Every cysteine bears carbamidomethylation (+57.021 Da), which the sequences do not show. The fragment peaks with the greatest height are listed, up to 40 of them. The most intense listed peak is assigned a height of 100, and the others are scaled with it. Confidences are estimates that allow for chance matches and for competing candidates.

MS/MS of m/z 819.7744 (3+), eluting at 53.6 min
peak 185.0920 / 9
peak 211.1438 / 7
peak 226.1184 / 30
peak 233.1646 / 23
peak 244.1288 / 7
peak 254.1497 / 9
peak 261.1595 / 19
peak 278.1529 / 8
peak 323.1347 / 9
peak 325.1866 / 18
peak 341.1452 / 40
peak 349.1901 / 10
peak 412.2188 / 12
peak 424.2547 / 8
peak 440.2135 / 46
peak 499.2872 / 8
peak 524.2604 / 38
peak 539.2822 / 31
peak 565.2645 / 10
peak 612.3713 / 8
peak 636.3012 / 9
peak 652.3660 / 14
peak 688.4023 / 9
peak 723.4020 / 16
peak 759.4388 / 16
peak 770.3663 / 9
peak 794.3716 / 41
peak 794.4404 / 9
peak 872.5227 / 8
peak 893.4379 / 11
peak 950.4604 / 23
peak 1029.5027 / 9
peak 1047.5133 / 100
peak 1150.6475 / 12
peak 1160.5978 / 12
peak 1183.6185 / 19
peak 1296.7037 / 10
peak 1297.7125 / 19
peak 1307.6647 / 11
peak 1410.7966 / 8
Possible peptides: {"DPQVVLAADKLFLPGVGTASEAMK": "firm, 99%"}
Chemical formula: C110H181N27O34S | Monoisotopic mass: 2456.2985 Da | Share of listed intensity explained: 88% | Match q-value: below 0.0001 | Species: Aliivibrio salmonicida | Observed mass: 2456.301 Da
Ions assigned:
mz,ion
185.0920,a2
211.1438,int. LP
226.1184,int. PQ
233.1646,int. LF-28
244.1288,int. DK
254.1497,int. PGV
261.1595,int. LF
278.1529,y2
323.1347,b3-18
325.1866,int. PQV
341.1452,b3
349.1901,y3
412.2188,a4
424.2547,int. PQVV
440.2135,b4
524.2604,y11(2+)
539.2822,b5
565.2645,y5
636.3012,y6
652.3660,b6
723.4020,b7
794.3716,y8
794.4404,b8
893.4379,y9
950.4604,y10
1029.5027,y11-18
1047.5133,y11
1150.6475,b11
1160.5978,y12
1297.7125,b12
1307.6647,y13
1410.7966,b13

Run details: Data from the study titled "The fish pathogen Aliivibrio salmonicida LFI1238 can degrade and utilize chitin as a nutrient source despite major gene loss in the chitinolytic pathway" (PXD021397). Taxon: Aliivibrio salmonicida LFI1238. Sample details: strain: LFI1238; medium: minimal medium with 1% beta-chitin as sole carbon source; time: mid-exponential phase. enzyme=trypsin. Acquisition details: instrument Q Exactive, fragmentation HCD.